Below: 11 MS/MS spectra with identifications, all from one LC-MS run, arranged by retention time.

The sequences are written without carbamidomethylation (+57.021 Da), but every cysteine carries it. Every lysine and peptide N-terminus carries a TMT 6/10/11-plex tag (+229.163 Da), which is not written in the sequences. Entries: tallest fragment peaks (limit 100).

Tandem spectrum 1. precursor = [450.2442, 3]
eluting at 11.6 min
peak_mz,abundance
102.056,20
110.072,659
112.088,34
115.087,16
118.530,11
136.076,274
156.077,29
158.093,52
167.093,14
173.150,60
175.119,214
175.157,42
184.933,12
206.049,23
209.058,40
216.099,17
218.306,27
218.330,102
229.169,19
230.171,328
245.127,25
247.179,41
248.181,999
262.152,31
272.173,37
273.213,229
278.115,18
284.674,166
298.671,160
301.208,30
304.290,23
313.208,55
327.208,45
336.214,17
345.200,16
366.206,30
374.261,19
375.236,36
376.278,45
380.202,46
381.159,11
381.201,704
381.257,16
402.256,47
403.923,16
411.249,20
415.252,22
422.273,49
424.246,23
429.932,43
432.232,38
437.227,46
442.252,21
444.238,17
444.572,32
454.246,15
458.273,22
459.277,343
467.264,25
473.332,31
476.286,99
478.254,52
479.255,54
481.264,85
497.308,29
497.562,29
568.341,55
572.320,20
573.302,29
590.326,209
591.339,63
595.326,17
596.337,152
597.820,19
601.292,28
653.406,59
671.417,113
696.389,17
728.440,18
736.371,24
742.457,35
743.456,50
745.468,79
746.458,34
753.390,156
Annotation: immonium H (110.072) | immonium R-17 (112.088) | immonium Y (136.076) | y1-17 (158.093) | y1 (175.119) | int. NT (216.099) | cleaved tag (230.171) | y2-17 (245.127) | y2 (262.152) | a1 (273.213) | int. YN (278.115) | b4^2+ (298.671) | b1 (301.208) | a2 (374.261) | y3 (375.236) | b5^2+ (380.202) | b2 (402.256) | b6^2+ (437.227) | precursor-18^3+ (444.238) | precursor-17^3+ (444.572) | y4-18 (458.273) | b3 (459.277) | y4 (476.286) | a4 (568.341) | y5-18 (572.320) | y5-17 (573.302) | y5 (590.326) | b4 (596.337) | y6-17 (736.371) | y6 (753.390)
Peptide call: ATGHYNTISR
ID confidence: firm, 99%
Alternative assignments: none in contention

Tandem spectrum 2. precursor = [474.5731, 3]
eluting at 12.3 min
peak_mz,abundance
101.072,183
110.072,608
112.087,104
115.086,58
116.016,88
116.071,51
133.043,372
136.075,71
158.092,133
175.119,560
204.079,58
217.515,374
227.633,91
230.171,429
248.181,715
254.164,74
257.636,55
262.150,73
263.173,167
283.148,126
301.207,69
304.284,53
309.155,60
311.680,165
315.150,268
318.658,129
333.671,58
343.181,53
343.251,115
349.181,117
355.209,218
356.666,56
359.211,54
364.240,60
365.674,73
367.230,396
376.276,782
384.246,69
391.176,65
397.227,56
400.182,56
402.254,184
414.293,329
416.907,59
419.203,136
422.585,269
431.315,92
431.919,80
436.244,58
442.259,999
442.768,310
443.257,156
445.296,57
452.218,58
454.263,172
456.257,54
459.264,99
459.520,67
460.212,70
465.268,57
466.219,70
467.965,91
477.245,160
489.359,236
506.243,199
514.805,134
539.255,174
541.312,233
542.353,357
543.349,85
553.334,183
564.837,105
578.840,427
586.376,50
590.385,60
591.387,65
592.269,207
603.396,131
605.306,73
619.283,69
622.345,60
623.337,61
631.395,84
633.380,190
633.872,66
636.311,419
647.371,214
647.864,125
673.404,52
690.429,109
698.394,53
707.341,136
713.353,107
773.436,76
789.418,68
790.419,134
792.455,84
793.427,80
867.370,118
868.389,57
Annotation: immonium Q (101.072) | immonium R-17 (112.087) | immonium C(cam) (133.043) | y1-17 (158.092) | y1 (175.119) | cleaved tag (230.171) | y2 (262.150) | b1 (343.251) | y3 (349.181) | b2 (414.293) | y4-17 (460.212) | y4 (477.245) | b3 (542.353) | y5 (592.269)
Peptide call: LAQCQDQSSR
ID confidence: good, 90%
Alternative assignments: none in contention

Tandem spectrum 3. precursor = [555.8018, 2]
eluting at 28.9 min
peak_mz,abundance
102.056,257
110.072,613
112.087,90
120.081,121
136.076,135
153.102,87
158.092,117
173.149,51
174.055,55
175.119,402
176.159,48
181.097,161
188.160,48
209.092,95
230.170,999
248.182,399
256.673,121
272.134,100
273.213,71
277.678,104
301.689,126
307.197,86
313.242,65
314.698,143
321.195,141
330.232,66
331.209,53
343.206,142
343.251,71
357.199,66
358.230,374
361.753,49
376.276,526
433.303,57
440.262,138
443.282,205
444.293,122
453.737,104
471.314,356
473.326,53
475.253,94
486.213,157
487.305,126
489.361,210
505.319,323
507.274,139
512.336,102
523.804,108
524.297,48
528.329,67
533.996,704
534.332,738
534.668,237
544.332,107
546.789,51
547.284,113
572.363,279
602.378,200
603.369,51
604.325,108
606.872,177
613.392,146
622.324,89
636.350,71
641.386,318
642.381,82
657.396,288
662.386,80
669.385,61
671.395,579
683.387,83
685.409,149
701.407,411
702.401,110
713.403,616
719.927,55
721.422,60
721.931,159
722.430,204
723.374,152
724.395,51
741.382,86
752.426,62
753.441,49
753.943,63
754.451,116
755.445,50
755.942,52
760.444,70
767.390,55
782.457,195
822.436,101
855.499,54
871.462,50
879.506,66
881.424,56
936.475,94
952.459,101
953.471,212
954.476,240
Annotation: immonium R-17 (112.087) | immonium F (120.081) | y1-17 (158.092) | y1 (175.119) | cleaved tag (230.170) | y2-17 (272.134) | b2 (475.253) | precursor-18^2+ (546.789) | precursor-17^2+ (547.284) | b3 (622.324) | y5 (636.350) | b4 (723.374) | y6 (767.390) | b5 (822.436) | b6 (936.475)
Peptide call: NMFTVNR
ID confidence: good, 90%
Alternative assignments: none in contention

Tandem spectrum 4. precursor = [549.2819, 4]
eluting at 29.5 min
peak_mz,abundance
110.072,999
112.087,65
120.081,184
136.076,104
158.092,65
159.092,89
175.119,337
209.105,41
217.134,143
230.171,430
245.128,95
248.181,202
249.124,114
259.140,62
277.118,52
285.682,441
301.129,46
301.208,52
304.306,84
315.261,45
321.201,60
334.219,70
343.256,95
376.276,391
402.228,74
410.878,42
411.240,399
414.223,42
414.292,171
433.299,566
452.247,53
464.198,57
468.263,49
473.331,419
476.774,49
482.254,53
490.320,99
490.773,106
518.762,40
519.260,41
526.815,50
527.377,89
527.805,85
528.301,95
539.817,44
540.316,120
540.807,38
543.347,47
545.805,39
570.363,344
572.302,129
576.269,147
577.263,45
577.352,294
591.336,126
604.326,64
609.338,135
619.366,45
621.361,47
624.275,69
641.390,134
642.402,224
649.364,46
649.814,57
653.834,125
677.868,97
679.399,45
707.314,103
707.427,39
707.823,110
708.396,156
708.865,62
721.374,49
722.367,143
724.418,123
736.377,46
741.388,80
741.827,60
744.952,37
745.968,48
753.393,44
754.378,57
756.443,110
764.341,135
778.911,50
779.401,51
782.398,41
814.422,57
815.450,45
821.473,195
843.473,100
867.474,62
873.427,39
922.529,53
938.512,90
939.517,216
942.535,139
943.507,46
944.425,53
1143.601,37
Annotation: immonium H (110.072) | immonium F (120.081) | immonium Y (136.076) | cleaved tag (230.171) | y4^2+ (334.219) | y1 (376.276) | y2 (473.331) | b6^2+ (518.762) | b6^2+ 13C (519.260) | b7^2+ (576.269) | b8^2+ (649.814) | b9^2+ (707.314) | b4 (736.377) | b10^2+ (764.341) | b5 (873.427)
Peptide call: YNQTHYDFDNPPPK
ID confidence: firm, 99%
Alternative assignments: none in contention

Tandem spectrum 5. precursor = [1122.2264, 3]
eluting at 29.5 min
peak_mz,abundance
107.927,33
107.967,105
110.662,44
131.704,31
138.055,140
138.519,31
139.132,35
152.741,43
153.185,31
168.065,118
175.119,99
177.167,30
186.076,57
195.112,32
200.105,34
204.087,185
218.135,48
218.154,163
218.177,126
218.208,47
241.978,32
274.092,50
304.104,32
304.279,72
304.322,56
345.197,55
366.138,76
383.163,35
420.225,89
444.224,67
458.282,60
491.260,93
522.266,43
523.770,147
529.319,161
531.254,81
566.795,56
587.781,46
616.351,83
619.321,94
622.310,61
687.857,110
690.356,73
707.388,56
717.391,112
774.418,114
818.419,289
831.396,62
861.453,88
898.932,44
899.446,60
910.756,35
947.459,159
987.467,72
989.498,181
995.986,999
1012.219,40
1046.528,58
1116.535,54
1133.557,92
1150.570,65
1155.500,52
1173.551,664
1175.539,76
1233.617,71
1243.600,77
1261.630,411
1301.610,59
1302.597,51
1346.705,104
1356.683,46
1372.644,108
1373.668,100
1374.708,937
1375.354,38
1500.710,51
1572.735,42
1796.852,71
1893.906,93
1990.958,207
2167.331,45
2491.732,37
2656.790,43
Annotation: y1 (175.119) | int. PP (195.112) | int. QA (200.105) | b1 (345.197) | int. PPPQ (420.225) | y4 (444.224) | b2 (458.282) | int. PPPQA (491.260) | int. PPQAQ (522.266) | b3 (529.319) | y5 (531.254) | b4 (616.351) | int. PPPQAQ (619.321) | b5 (717.391) | b6 (774.418) | y9 (831.396) | b7 (861.453) | y19^2+ (898.932) | y20^2+ (947.459) | y21-17^2+ (987.467) | y21^2+ (995.986) | b9 (1046.528) | b10 (1133.557) | y13 (1173.551) | b11-18 (1243.600) | b11 (1261.630) | y14 (1301.610) | a12 (1346.705) | b12-18 (1356.683) | y15 (1372.644) | b12 (1374.708) | y16 (1500.710) | y19 (1796.852) | y20 (1893.906) | y21 (1990.958)
Peptide call: DLASTGSQGSQLPPPQAQAQPSGTGGSVSGPDR
ID confidence: firm, 99%
Alternative assignments: none in contention

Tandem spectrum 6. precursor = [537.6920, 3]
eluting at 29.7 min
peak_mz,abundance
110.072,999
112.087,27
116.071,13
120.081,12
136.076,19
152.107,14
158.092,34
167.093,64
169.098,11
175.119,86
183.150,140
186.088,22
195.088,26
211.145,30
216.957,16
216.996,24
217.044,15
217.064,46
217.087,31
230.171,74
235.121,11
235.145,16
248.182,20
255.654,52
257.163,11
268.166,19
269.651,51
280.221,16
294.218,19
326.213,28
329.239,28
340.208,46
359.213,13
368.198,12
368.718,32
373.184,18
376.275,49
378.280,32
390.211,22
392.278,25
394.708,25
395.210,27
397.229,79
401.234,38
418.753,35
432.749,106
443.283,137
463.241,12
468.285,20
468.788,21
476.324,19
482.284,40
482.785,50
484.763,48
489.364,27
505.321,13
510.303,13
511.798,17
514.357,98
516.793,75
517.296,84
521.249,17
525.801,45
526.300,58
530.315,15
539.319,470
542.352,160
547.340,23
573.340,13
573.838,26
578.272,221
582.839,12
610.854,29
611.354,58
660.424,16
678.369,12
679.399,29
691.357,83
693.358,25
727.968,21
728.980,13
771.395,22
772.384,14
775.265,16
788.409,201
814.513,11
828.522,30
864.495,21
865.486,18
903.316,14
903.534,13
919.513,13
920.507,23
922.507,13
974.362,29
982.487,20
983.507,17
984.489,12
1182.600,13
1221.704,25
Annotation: cleaved tag (230.171) | b1^2+ (294.218) | y1 (376.275) | b3^2+ (392.278) | b5^2+ (476.324) | y3-17 (530.315) | y3 (547.340) | y4 (660.424) | y6 (828.522)
Peptide call: KPVPALGNK
ID confidence: good, 90%
Alternative assignments: none in contention
Likely co-fragmented peptide: VNVHGGAVSLGHPIGMSGAR [z=4] - y1 (175.119) | y4 (390.211) | b2 (443.283) | y5 (521.249) | b3 (542.352) | y6 (578.272) | y7 (691.357) | y8 (788.409) | b7 (864.495) | y10 (982.487) | y12 (1182.600)

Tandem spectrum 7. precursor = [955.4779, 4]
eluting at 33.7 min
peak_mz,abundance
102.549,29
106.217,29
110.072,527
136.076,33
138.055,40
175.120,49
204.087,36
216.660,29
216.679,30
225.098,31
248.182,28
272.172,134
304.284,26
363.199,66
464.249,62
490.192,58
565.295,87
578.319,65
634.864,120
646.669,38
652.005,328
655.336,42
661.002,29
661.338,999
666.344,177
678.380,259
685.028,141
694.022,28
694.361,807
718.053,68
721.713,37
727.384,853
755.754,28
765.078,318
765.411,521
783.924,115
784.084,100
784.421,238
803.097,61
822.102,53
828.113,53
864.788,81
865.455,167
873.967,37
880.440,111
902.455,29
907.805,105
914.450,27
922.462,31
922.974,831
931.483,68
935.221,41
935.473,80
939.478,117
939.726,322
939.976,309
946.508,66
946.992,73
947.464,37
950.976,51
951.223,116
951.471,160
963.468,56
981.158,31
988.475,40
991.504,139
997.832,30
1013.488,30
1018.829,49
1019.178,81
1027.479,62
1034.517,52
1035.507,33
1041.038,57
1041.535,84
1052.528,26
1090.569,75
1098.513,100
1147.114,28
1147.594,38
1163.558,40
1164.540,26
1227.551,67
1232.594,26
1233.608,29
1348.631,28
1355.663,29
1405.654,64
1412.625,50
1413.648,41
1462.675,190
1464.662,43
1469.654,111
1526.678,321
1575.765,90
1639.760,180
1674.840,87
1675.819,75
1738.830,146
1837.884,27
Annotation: immonium H (110.072) | immonium Y (136.076) | y1 (175.120) | y3 (363.199) | y4 (464.249) | int. PNYD (490.192) | y5 (565.295) | b9^2+ (578.319) | b10^2+ (634.864) | b16^3+ (661.338) | y6 (666.344) | b11^2+ (678.380) | b17^3+ (694.361) | b18^3+ (727.384) | b19^3+ (765.078) | y7 (765.411) | b13^2+ (783.924) | b20^3+ (784.084) | b20^3+ 13C (784.421) | b21^3+ (803.097) | b22^3+ (822.102) | b23^3+ (864.788) | b14^2+ (865.455) | y8 (880.440) | b24^3+ (907.805) | b15-17^2+ (914.450) | b15^2+ (922.974) | b25^3+ (931.483) | precursor-64^4+ (939.478) | precursor-64^4+ 13C (939.726) | precursor-64^4+ 13C2 (939.976) | precursor-18^4+ (950.976) | precursor-17^4+ (951.223) | precursor-17^4+ 13C (951.471) | b16^2+ (991.504) | b27^3+ (1018.829) | y9 (1027.479) | y10-64 (1034.517) | b17^2+ (1041.038) | b17^2+ 13C (1041.535) | b18^2+ (1090.569) | y10 (1098.513) | b19^2+ (1147.114) | y33^3+ (1163.558) | y11 (1227.551) | y23^2+ (1232.594) | y13-64 (1348.631) | y14-64 (1405.654) | y13 (1412.625) | y15-64 (1462.675) | y14 (1469.654) | y15 (1526.678) | y16-64 (1575.765) | y16 (1639.760) | y17-64 (1674.840) | y17 (1738.830) | y18 (1837.884)
Peptide call: TERPVNSAALSPNYDHVVLGGGQEAM[Oxidation]DVTTTSTR
ID confidence: firm, 99%
Alternative assignments: none in contention

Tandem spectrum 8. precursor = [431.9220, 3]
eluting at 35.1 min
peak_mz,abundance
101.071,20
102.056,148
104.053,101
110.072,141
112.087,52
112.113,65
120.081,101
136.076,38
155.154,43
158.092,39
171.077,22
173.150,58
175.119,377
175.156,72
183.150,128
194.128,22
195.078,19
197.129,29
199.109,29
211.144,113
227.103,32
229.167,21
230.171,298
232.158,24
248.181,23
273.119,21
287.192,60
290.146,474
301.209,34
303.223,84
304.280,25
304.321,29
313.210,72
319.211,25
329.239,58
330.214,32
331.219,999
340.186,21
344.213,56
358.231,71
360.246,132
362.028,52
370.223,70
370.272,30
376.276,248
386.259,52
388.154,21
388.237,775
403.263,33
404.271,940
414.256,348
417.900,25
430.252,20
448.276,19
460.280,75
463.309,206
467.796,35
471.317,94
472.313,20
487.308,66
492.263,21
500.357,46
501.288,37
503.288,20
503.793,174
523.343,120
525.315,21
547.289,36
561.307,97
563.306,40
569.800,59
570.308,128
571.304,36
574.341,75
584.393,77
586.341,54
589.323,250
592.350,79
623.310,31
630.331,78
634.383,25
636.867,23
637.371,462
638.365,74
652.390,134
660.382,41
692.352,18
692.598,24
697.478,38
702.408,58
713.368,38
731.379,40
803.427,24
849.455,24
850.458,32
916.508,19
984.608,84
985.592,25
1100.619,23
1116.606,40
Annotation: immonium E (102.056) | immonium M (104.053) | cleaved tag (230.171) | y2^2+ (232.158) | b1 (329.239) | y4-18^2+ (344.213) | y1 (376.276) | b2 (460.280) | y2 (463.309) | y3-18 (574.341) | b3 (589.323) | y3 (592.350) | b4 (702.408)
Peptide call: VMELESK
ID confidence: good, 90%
Alternative assignments: none in contention

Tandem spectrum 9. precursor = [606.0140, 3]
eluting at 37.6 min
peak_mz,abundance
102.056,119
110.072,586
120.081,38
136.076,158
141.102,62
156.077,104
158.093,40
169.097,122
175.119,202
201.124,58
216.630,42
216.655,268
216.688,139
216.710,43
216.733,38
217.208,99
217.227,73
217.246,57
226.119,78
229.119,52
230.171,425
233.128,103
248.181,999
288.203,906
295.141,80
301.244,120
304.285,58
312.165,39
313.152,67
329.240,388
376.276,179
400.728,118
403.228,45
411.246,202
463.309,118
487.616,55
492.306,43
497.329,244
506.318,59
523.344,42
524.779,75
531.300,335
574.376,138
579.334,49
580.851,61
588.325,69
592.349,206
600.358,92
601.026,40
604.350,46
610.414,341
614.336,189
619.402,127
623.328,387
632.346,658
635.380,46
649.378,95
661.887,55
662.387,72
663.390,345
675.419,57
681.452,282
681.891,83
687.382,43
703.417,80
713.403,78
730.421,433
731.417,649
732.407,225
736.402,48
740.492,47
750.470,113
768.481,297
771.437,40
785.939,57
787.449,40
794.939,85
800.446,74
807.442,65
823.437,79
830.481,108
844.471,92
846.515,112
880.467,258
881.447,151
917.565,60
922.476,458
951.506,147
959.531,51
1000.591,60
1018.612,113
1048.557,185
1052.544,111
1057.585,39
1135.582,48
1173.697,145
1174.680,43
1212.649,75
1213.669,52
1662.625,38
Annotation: immonium H (110.072) | y1-17 (158.093) | y1 (175.119) | int. PAG (226.119) | cleaved tag (230.171) | a1 (301.244) | y5^2+ (312.165) | int. SPAG (313.152) | b1 (329.240) | y3 (411.246) | b3 (497.329) | y10^2+ (524.779) | b4 (610.414) | y5 (623.328) | b5 (681.452) | y6 (736.402) | a6 (740.492) | b6-18 (750.470) | b6 (768.481) | y7 (823.437) | y8 (880.467) | y9 (951.506) | y10 (1048.557) | y11 (1135.582)
Peptide call: VPALASPAGSLPDHVR
ID confidence: firm, 99%
Alternative assignments: none in contention
Likely co-fragmented peptide: YLILNATHAESK [z=3] - y1 (376.276) | y2 (463.309) | b2 (506.318) | y3 (592.349) | b3 (619.402) | y4 (663.390) | y5 (800.446) | b6 (917.565) | b7 (1018.612)

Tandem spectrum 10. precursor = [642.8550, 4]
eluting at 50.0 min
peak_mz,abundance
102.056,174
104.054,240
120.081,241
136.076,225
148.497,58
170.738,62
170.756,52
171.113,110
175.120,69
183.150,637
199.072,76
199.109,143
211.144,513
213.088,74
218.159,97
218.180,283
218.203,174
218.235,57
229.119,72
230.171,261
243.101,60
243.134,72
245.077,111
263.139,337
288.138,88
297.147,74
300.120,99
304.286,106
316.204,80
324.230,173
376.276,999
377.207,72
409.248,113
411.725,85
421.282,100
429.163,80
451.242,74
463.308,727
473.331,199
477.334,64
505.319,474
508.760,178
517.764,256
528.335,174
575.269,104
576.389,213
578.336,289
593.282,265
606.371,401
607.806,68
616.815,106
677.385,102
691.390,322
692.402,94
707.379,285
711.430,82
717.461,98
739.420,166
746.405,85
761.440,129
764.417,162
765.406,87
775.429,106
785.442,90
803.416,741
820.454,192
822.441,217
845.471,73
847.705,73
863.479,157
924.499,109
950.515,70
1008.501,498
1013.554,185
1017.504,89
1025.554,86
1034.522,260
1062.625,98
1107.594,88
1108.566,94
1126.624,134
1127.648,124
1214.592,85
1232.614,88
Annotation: immonium E (102.056) | immonium M (104.054) | cleaved tag (230.171) | int. PDS (300.120) | int. IPI (324.230) | y1 (376.276) | b1 (377.207) | int. PLPT (409.248) | y5^2+ (411.725) | int. PIPI (421.282) | int. PDSE (429.163) | y2 (505.319) | y7-18^2+ (508.760) | y7^2+ (517.764) | b3-18 (575.269) | b3 (593.282) | y3 (606.371) | y9-18^2+ (607.806) | y9^2+ (616.815) | b5-64 (739.420) | b5 (803.416) | y5 (822.441) | b7 (1013.554) | y7-17 (1017.504) | y7 (1034.522) | y9 (1232.614)
Peptide call: M[Oxidation]ESPIPILPLPTPDSETEK
ID confidence: firm, 99%
Alternative assignments: none in contention
Likely co-fragmented peptide: NSVFSVLDEEISK [z=3] - y2 (463.308) | y3 (576.389) | b4 (677.385) | b5 (764.417) | b6 (863.479)

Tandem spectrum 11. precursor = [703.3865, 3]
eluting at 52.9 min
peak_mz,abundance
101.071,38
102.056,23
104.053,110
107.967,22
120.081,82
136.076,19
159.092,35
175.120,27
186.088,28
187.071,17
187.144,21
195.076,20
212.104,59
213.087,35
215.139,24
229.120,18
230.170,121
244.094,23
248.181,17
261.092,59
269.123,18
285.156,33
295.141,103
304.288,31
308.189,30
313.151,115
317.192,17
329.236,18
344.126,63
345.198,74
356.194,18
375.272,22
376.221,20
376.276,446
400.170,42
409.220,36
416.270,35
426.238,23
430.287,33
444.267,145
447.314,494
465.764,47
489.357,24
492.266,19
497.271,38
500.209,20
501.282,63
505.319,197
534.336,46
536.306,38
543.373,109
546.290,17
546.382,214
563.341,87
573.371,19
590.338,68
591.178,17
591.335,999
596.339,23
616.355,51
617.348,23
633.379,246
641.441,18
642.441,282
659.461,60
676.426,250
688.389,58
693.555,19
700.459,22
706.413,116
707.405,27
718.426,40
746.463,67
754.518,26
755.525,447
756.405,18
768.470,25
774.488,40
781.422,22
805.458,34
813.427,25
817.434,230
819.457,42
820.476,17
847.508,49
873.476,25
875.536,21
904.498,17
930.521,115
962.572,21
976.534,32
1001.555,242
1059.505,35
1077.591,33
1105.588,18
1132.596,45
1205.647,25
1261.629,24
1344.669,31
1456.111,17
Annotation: immonium Q (101.071) | immonium E (102.056) | immonium M (104.053) | cleaved tag (230.170) | y3-18^2+ (308.189) | y3^2+ (317.192) | b1 (329.236) | y1 (376.276) | y2 (505.319) | y3-17 (616.355) | y3 (633.379) | b4 (688.389) | y4 (746.463) | b5 (817.434) | y5 (847.508) | b6 (930.521) | b7 (1001.555) | b8 (1132.596) | b9 (1261.629) | b10-18 (1344.669)
Peptide call: VMLDELAMETLQEK
ID confidence: firm, 99%
Alternative assignments: none in contention
Likely co-fragmented peptide: SLLVIPNTLAVNAAQDSTDLVAK [z=4] - b2 (430.287) | y2 (447.314) | b3 (543.373) | y3 (546.382) | b4 (642.441) | y4 (659.461) | b5 (755.525) | y5 (774.488) | y6 (875.536) | y7 (962.572)

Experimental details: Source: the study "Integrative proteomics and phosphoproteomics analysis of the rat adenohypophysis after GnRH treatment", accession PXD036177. The sample was obtained from Rattus norvegicus. The sample: material: adenohypophysis; multiplexed conditions: negative control and GnRH (gonadorelin) treated. Digestion enzyme: trypsin. Fragment spectra were generated by HCD and measured on Q Exactive HF.